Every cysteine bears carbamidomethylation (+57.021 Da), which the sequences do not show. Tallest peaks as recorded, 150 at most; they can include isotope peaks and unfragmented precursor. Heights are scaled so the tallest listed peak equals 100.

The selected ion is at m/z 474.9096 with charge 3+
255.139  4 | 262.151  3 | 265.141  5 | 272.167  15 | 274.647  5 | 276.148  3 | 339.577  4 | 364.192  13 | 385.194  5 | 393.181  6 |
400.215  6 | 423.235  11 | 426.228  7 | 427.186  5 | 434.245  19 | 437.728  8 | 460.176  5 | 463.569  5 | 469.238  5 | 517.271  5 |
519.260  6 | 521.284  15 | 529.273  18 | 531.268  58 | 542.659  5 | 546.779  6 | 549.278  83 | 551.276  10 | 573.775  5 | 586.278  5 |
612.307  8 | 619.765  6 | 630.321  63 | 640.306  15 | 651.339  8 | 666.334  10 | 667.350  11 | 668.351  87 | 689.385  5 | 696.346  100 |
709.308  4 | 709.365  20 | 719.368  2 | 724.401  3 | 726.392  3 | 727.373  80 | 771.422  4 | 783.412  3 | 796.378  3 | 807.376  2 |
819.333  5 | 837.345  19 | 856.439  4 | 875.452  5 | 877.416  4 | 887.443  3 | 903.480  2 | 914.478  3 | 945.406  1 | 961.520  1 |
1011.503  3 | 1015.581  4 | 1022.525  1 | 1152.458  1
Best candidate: RTGFSFPTQEPR
Match confidence: 90%
Cleavages seen: 4 of 11 | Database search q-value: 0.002 | Protein's organism: Homo sapiens | Observed mass: 1421.707 Da | Order not shown by the fragments: R1-S5, Q9-R12
Peak labels:
m/z 265.141: y4 2+
m/z 364.192: y6 2+
m/z 437.728: y7 2+
m/z 469.238: precursor-NH3 3+
m/z 521.284: a5
m/z 529.273: y4
m/z 531.268: b5-H2O
m/z 549.278: b5
m/z 612.307: y5-H2O
m/z 630.321: y5
m/z 668.351: a6
m/z 696.346: b6
m/z 709.365: y6-H2O
m/z 727.373: y6
m/z 856.439: y7-H2O
m/z 877.416: b8-NH3

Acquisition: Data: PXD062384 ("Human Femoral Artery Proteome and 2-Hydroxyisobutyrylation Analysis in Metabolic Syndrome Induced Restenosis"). The sample was prepared from Homo sapiens. Proteins were proteolysed with trypsin. The mass spectrometer used for acquisition was timsTOF Pro. The peak lists were processed by MaxQuant, which moves fragments of known charge to their 1+ m/z.